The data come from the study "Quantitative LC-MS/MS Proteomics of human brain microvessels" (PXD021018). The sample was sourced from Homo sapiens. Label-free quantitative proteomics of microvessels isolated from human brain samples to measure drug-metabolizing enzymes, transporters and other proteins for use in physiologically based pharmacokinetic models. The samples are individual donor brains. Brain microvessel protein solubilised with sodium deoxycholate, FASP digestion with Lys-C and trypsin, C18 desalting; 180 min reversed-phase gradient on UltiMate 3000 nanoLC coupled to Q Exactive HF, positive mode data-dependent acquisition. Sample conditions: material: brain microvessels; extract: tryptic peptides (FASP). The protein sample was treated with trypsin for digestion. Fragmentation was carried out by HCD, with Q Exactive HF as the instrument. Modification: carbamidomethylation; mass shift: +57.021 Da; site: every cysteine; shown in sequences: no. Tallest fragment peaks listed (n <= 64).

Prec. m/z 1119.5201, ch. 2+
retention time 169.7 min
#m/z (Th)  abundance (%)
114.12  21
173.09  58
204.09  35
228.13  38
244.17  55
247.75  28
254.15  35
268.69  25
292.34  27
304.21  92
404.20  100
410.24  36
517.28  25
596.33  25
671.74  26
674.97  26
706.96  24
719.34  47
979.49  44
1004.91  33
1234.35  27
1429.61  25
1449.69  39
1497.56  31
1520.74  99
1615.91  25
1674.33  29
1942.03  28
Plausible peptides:
  LNCCGLAGGVEQFISDICPK (90%)
Modifications: only the fixed ones; Calculated mass: 2237.0279 Da; Mass error: -1.0 ppm; Taxon: Homo sapiens
Fragment annotation: 244.17 y(2), 404.20 y(3), 517.28 y(4), 719.34 y(6), 979.49 y(8), 1449.69 y(13), 1520.74 y(14), 228.13 b(2)